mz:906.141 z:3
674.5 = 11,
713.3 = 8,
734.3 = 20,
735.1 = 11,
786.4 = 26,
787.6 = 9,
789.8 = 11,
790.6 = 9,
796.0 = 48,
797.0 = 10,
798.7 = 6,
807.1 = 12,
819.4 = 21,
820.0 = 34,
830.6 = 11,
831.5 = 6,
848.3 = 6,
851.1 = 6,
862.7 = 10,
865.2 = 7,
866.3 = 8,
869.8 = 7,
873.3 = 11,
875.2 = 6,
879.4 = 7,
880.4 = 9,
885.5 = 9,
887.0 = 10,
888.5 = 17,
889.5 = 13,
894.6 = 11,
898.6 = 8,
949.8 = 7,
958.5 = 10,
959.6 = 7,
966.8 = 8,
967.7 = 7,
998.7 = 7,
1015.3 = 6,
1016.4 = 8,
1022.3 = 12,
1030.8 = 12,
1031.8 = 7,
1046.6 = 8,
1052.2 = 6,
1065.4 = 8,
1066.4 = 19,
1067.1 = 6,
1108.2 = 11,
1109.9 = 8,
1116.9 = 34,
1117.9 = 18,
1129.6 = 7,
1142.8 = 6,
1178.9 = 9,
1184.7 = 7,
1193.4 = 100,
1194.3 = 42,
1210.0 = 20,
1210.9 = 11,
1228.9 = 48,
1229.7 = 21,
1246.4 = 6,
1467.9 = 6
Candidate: INAWTAQSNSAKEWLQVDLGTQKK - 90%
Modified residues: none
Theoretical neutral mass: 2715.3980 Da
Share of listed intensity explained: 19%
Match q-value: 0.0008
From protein: Lactadherin (Mfge8, P70490)
Observed mass: 2715.401 Da
Marked peaks: 674.5 is y6 | 807.1 is y21+++ | 830.6 is y22+++ | 851.1 is b15++ | 866.3 is y15++ | 888.5 is y8 | 966.8 is y17++ | 998.7 is y9-H2O | 1030.8 is y18++ | 1066.4 is y19++ | 1116.9 is y20++ | 1129.6 is y10 | 1210.0 is y21++

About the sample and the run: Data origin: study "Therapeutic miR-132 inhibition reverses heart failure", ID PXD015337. Sample species: Rattus norvegicus. Enzyme used for proteolysis: trypsin. Spectrometer: Orbitrap Fusion Lumos. Fragment masses are of low resolution, good to about 0.5 m/z.